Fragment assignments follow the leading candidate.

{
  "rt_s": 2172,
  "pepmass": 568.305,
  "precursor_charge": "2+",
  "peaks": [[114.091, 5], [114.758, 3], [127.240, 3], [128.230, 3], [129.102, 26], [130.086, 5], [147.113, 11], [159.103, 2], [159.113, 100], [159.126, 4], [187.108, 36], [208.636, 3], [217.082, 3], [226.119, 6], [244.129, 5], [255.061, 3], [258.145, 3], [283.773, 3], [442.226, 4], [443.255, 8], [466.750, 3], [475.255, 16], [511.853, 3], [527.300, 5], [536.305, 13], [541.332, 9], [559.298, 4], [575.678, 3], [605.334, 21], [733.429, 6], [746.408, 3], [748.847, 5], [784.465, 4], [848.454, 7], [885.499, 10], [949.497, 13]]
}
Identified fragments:
- y1, 147.113
- y5, 605.334
- y6, 733.429
- y7, 848.454
- y8, 949.497
- y8 2+, 475.255
- b2, 187.108
- y1-H2O, 129.102
- y1-NH3, 130.086
- y5-CH4SO, 541.332
- y8-CH4SO, 885.499
- y8-CH4SO 2+, 443.255
- a2, 159.113
- precursor-CH4SO 2+, 536.305
- precursor-H2O 2+, 559.298
- int(TD), 217.082
- int(DK), 244.129
Candidate peptides:
1. SVTDKPTM[+15.9949]IK - 99%
Modified residues: oxidation on M8
Calculated mass: 1134.5955 Da
Matched intensity: 81%
Bond coverage: 5 of 9
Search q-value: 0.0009
Order not shown by the fragments: S1-V2, P6-I9

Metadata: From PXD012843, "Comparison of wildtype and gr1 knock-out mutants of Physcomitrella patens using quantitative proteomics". Derived from Physcomitrium patens. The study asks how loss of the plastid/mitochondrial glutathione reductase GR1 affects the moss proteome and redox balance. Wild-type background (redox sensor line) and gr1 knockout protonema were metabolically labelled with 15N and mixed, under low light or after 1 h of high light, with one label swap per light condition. The sample: material: protonema; treatment: high light; time: 1 h; mixed genotypes: wild type background (plastid roGFP2 sensor line) and gr1 knockout. Protein digestion was performed with trypsin. Fragmentation by HCD; spectra measured on Q Exactive.